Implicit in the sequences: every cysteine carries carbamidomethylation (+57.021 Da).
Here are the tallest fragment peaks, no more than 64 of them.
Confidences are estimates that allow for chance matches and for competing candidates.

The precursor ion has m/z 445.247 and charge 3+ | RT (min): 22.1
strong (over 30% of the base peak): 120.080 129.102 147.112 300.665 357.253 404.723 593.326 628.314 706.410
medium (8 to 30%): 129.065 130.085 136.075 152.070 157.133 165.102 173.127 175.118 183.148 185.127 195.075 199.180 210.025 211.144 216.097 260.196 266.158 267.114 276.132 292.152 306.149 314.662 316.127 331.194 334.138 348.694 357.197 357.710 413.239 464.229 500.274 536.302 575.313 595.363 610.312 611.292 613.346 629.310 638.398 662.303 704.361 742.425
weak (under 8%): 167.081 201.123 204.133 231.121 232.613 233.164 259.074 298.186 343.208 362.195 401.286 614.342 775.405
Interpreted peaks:
imm F: 120.08
y1-H2O: 129.10
y1-NH3: 130.09
imm Y: 136.08
y1: 147.11
b4-NH3 2+: 232.61
y2: 260.20
b2: 266.16
b5-NH3 2+: 306.15
b5 2+: 314.66
internal-GYP[+15.9949]: 334.14
b6-H2O 2+: 362.20
y4: 536.30
y5: 593.33
b5-H2O: 610.31
b5-NH3: 611.29
b5: 628.31
y6: 706.41
Assignment: KHSQFIGYP[+15.9949]IK
Confidence: uncertain

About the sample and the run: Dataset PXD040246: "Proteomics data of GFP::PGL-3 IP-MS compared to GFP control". The sample was prepared from Caenorhabditis elegans. Sample conditions: material: embryos; treatment: heat stress (26 °C); extract: GFP-Trap immunoprecipitation. Cleavage enzyme: trypsin. Which instrument and fragmentation? Orbitrap Exploris 480 and HCD.